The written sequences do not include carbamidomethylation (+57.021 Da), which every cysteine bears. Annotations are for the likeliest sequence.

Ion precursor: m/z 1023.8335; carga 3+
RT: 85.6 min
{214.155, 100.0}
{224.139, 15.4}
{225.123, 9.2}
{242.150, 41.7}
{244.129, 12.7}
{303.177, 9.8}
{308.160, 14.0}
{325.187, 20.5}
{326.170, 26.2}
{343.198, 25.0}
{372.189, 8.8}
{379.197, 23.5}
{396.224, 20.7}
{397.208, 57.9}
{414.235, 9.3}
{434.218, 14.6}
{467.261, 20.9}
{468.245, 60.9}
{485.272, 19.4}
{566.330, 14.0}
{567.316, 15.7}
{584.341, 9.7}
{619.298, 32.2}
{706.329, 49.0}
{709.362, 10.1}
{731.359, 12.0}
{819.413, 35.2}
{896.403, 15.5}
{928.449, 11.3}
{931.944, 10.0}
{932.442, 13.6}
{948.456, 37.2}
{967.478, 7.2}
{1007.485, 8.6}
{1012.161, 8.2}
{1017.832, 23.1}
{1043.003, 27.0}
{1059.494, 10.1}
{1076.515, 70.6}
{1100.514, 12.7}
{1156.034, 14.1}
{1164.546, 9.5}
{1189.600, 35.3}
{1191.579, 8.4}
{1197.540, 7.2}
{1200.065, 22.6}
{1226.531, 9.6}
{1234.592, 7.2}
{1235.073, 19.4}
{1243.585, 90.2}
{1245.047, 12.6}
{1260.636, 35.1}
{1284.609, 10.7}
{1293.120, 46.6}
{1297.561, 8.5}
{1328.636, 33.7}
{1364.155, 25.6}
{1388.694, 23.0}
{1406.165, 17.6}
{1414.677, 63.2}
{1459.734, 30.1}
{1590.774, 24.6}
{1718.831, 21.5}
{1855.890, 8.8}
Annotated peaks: y_2 +QR 303.18, y_3 +M 434.22, y_5 +GQ 619.30, y_6 +S 706.33, y_7 +L 819.41, y_8 +E 948.46, y_9 +Q 1076.52, y_10 +I 1189.60, y_11 +A 1260.64, y_12 +Q 1388.69, y_13 +A 1459.73, y_14 +M 1590.77, y_15 +Q 1718.83, y_16 +H 1855.89, y_16++ 928.45, y_18++ +GT 1007.49, y_19++ +A 1043.00, y_20++ +D 1100.51, y_21++ +Q 1164.55, y_22++ +A 1200.07, y_23++ +S 1243.59, y_24++ +V 1293.12, y_25++ +A 1328.64, y_26++ +A 1364.16, y_27++ +T 1414.68, b_2 +QI 242.15, b_3 +T 343.20, b_4 +A 414.24, b_5 +A 485.27, b_6 +V 584.34, y_9-NH3 1059.49, y_21-NH3++ 1156.03, y_23-NH3++ 1235.07, y_24-NH3++ 1284.61, y_27-NH3++ 1406.17, b_2-H2O 224.14, b_2-NH3 225.12, b_3-H2O 325.19, b_3-NH3 326.17, b_4-H2O 396.22, b_4-NH3 397.21, b_5-H2O 467.26, b_5-NH3 468.25, b_6-H2O 566.33, b_6-NH3 567.32, b_10-H2O 967.48, b_15-H2O++ 731.36, b_19-H2O++ 931.94, b_19-NH3++ 932.44, a_2 214.16, precursor-H2O+++ 1017.83, internal TAA 244.13
Interpretation: QITAAVSAQDAGTHQMAQAIQELSGQMQR
ID confidence: 99%
Molecular formula: C125H209N41O45S2 | Calculated mass: 3068.4768 Da | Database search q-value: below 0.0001 | Residues the ladder does not order: Q1-I2, G12-T13, G25-Q26, Q28-R29

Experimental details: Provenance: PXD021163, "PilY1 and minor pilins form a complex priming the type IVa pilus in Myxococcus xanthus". Species of origin: Myxococcus xanthus DK 1622. Sample conditions: strain: DK1622 derivative. Enzymatic digestion was performed using trypsin. MS instrument: Q Exactive.